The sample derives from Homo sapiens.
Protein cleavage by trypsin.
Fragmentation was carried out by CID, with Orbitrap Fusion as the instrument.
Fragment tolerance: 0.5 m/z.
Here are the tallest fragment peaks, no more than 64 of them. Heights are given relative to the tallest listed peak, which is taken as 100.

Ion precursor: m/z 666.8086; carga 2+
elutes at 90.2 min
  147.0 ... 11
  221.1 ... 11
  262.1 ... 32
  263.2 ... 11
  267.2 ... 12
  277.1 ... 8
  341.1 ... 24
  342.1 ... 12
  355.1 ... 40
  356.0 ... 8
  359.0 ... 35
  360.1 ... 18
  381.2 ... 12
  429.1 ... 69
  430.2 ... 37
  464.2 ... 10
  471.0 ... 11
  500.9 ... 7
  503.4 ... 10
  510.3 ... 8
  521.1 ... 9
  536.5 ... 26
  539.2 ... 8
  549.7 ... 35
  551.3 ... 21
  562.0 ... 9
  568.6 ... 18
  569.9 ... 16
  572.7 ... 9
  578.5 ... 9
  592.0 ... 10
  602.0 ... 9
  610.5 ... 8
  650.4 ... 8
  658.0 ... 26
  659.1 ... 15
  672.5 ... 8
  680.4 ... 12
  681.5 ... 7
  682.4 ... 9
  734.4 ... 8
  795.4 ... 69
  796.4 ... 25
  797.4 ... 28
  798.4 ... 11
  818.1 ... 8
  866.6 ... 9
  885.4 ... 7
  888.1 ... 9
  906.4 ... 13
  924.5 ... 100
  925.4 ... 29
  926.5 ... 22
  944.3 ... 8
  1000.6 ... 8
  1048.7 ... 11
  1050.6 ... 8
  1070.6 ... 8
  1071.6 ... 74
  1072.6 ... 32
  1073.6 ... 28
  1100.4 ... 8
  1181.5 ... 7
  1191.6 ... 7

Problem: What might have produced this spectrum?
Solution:
#1 GGFFEDESFAVK - very strong, 99%

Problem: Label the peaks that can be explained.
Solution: 147.0 y1; 262.1 b3; 381.2 a4; 464.2 y4; 510.3 a5; 536.5 y9++; 551.3 y5; 658.0 parent-H2O++; 680.4 y6; 795.4 y7; 796.4 y7 isotope; 924.5 y8; 925.4 y8 isotope; 1071.6 y9; 1072.6 y9 isotope

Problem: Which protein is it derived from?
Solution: Peptidyl-prolyl cis-trans isomerase G (PPIG, Q13427), residues 92 to 103.

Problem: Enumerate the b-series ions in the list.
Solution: b3.

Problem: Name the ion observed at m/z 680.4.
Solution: m/z 680.4, ion y6, the last 6 residues (ESFAVK), charge 1+.